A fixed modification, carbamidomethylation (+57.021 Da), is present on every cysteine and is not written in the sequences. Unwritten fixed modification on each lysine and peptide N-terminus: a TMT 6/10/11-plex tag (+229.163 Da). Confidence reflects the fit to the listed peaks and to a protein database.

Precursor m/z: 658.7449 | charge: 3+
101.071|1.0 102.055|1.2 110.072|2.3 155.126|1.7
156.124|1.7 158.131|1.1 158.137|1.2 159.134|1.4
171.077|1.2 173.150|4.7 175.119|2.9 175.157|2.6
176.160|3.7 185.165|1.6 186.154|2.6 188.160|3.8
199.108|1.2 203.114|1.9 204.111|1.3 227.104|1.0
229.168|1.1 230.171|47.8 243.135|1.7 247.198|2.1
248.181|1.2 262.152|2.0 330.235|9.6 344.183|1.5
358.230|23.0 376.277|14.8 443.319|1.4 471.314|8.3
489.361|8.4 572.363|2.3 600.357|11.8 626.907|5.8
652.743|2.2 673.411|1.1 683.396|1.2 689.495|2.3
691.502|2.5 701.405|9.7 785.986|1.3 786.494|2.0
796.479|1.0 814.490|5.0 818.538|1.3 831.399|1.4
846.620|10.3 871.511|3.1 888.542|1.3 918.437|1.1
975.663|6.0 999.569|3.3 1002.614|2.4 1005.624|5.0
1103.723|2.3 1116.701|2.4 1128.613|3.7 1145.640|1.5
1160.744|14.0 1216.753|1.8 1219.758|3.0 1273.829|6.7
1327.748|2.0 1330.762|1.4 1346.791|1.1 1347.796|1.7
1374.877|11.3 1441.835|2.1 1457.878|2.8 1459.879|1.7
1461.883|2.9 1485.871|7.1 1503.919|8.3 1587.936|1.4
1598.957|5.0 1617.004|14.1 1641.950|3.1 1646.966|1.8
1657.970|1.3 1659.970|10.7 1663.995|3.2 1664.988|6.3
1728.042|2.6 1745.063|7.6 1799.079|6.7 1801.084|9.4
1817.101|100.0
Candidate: QLETLGQEKLK
Confidence in the match: secure, 99%
Alternative assignments: none close
Modifications: only the fixed ones | Elemental formula: C80[13C]12H159N18[15N]3O25 | Monoisotopic mass: 1973.2130 Da | Precursor error: -0.0 ppm | Matched intensity: 50% | Backbone bonds with an ion: 10 of 10 | Source protein: Keratin, type II cytoskeletal 8 (KRT8, P05787) | Position in protein: 150-160 | Stretches of unproven order: none
Assignments:
101.071	imm Q
102.055	imm E
230.171	intact tag
330.235	a1
344.183	internal LET
358.230	b1
376.277	y1
443.319	a2
471.314	b2
489.361	y2
572.363	a3
600.357	b3
652.743	p-H2O^3+
673.411	a4
683.396	b4-H2O
701.405	b4
786.494	a5
796.479	b5-H2O
814.490	b5
846.620	y3
871.511	b6
975.663	y4
999.569	b7
1103.723	y5
1128.613	b8
1160.744	y6
1273.829	y7
1374.877	y8
1457.878	a9
1485.871	b9
1503.919	y9
1598.957	b10
1617.004	y10

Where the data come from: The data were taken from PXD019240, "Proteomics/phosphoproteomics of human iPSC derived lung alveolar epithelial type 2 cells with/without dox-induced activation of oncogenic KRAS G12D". Species: Homo sapiens. Experimental condition: strain: iPSC line with NKX2-1 GFP and SFTPC tdTomato reporters; material: iPSC-derived alveolar epithelial type 2 cells; genotype: doxycycline-inducible KRAS G12D in AAVS1; extract: whole proteome; tmt mix: doxycycline vs vehicle. Protein cleavage by trypsin. Mass spectrometer used: Q Exactive HF-X. Fragments with a clear isotope pattern were recalculated as singly charged ions.